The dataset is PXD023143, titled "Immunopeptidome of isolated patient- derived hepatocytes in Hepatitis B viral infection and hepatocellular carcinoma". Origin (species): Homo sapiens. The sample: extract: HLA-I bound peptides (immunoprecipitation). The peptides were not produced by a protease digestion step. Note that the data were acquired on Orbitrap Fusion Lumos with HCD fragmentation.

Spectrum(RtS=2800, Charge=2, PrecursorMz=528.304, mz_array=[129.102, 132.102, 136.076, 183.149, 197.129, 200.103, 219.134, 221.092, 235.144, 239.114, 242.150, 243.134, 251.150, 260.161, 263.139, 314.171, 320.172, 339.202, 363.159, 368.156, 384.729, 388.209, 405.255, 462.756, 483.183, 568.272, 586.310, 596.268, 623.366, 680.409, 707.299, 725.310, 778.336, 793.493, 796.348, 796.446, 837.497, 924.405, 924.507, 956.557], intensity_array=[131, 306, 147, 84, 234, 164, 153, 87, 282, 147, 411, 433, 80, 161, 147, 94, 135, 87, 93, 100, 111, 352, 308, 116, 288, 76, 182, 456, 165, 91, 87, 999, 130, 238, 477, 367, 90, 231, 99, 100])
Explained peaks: 132.102 = y1 | 242.150 = y2-18 | 243.134 = b4^2+ | 251.150 = b2 | 260.161 = y2 | 339.202 = int. PIQ | 388.209 = b3 | 462.756 = b8^2+ | 586.310 = b5 | 796.446 = b7 | 924.507 = b8
What it could be:
#1 IHHPTPIQI - near certain, 99%
Theoretical neutral mass: 1054.5924 Da; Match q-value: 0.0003; From protein: Probable ATP-dependent RNA helicase DDX41 (DDX41, Q9UJV9); Residues: 201-209; Taxon: Homo sapiens; Measured neutral mass: 1054.593 Da
Probably mixed in: EHTDLEAQI (2+), giving 368.156 = b3 | 483.183 = b4 | 596.268 = b5 | 725.310 = b6 | 796.348 = b7 | 924.405 = b8